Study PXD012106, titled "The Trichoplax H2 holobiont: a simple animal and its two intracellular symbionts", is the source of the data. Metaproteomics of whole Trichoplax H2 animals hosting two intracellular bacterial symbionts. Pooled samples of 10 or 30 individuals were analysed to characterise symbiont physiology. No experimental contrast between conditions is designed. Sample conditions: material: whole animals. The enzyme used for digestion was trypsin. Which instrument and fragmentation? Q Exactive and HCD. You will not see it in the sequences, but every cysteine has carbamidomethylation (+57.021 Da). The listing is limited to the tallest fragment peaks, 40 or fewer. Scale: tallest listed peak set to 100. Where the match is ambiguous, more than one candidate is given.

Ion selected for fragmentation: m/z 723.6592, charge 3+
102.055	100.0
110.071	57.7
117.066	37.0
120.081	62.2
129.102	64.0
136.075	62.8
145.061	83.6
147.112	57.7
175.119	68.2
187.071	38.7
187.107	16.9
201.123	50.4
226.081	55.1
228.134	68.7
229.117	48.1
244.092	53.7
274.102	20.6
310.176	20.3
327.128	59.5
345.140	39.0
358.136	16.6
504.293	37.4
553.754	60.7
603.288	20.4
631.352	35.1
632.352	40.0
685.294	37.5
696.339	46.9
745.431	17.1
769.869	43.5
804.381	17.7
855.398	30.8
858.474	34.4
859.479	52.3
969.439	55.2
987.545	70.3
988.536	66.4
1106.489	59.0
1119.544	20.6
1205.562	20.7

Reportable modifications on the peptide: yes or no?
Modifications to report: none.

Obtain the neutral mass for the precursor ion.
Mass (neutral) 2167.956 Da, computed as (m/z − 1.00728) × 3.

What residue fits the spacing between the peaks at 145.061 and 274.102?
Here the gap is 129.041, a match for glutamate (E) with its residue mass of 129.043.

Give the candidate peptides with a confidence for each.
SGENNEFSVVHNGICTNYK
Assignment confidence: almost certain

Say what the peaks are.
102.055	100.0 immonium E
110.071	57.7 immonium H
117.066	37.0 a2
120.081	62.2 immonium F
129.102	64.0 y1-18
136.075	62.8 immonium Y
145.061	83.6 b2
147.112	57.7 y1
175.119	68.2 ?
187.071	38.7 internal GE
187.107	16.9 internal SV
201.123	50.4 ?
226.081	55.1 internal EN-18
228.134	68.7 ?
229.117	48.1 ?
244.092	53.7 internal EN
274.102	20.6 b3
310.176	20.3 y2
327.128	59.5 ?
345.140	39.0 ?
358.136	16.6 internal ENN
504.293	37.4 ?
553.754	60.7 y9^2
603.288	20.4 y10^2
631.352	35.1 ?
632.352	40.0 ?
685.294	37.5 y5
696.339	46.9 y12^2
745.431	17.1 ?
769.869	43.5 y13^2
804.381	17.7 ?
855.398	30.8 y7
858.474	34.4 ?
859.479	52.3 ?
969.439	55.2 y8
987.545	70.3 ?
988.536	66.4 ?
1106.489	59.0 y9
1119.544	20.6 ?
1205.562	20.7 y10